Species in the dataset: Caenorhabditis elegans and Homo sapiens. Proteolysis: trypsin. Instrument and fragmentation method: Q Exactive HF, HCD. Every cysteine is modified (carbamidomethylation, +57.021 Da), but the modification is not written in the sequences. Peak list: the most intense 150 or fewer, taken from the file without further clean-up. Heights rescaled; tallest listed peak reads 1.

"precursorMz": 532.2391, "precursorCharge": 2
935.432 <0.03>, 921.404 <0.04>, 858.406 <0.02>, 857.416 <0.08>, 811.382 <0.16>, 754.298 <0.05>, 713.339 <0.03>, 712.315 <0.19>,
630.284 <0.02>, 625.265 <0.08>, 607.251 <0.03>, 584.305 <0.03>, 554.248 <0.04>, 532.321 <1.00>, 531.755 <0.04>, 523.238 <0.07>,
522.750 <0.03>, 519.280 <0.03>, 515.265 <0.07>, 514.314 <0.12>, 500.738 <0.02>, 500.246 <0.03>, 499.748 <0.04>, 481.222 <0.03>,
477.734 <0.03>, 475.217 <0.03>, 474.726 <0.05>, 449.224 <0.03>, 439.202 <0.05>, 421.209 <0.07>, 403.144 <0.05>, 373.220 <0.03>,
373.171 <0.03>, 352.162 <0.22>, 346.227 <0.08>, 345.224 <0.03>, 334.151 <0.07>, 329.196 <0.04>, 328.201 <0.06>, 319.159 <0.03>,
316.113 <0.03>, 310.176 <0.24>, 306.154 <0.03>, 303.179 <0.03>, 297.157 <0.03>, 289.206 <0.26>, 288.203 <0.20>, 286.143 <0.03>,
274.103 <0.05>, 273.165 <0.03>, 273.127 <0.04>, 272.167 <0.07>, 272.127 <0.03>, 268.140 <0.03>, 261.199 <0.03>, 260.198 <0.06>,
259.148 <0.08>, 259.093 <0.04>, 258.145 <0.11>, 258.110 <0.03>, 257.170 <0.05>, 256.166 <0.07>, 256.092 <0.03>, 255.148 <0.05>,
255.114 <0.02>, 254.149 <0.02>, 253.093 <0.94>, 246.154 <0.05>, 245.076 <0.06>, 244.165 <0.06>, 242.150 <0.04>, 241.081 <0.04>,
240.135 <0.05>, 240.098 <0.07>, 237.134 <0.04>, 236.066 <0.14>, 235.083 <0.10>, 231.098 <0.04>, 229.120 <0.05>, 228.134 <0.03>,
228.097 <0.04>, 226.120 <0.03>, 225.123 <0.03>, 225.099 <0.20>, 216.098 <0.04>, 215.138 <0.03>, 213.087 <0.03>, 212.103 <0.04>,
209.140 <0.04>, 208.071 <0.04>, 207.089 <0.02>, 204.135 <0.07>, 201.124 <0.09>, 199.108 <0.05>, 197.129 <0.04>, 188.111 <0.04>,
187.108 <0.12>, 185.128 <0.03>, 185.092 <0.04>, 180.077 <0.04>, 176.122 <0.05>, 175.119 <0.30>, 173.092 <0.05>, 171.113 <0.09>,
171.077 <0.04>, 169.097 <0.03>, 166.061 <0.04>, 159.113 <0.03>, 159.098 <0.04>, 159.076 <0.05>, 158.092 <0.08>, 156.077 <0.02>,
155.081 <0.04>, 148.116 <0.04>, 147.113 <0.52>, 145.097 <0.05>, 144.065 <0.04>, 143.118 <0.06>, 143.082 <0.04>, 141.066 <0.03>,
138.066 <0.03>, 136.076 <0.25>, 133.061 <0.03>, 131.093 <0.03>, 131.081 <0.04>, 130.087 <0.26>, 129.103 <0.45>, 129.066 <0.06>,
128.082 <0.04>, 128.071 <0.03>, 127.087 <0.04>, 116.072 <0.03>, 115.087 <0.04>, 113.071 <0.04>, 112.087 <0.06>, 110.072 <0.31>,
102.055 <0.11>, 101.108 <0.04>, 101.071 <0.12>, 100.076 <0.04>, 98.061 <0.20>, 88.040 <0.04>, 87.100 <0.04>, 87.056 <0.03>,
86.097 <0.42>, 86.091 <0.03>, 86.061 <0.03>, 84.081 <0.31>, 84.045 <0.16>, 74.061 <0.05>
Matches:
  DHVSADEYK, very strong
Modifications: none
Formula: C45H66N12O18
Calculated mass: 1062.4618 Da
Matched intensity: 42%
Bond coverage: 6 of 8
From protein: Vacuolar protein sorting-associated protein 28 homolog (vps-28, Q9NA26)
Precursor neutral mass: 1062.464 Da
Order taken from the database: S4-A5, D6-E7
What each peak is:
147.113  y1
310.176  y2
554.248  y4
712.315  y6
811.382  y7
474.726  y8^2
253.093  b2
352.162  b3
754.298  b7
129.103  y1-18
130.087  y1-17
421.209  y3-18
235.083  b2-18
334.151  b3-18
607.251  b6-18
88.040  a1
225.099  a2
523.238  p-18^2
240.135  int(VSA-18)
256.092  int(SAD-18)
258.145  int(VSA)
274.103  int(SAD)
316.113  int(ADE)
373.171  int(VSAD)
403.144  int(SADE)
84.045  immonium E-18
84.081  immonium K-17
101.108  immonium K
102.055  immonium E
110.072  immonium H
136.076  immonium Y
148.116  y1 13C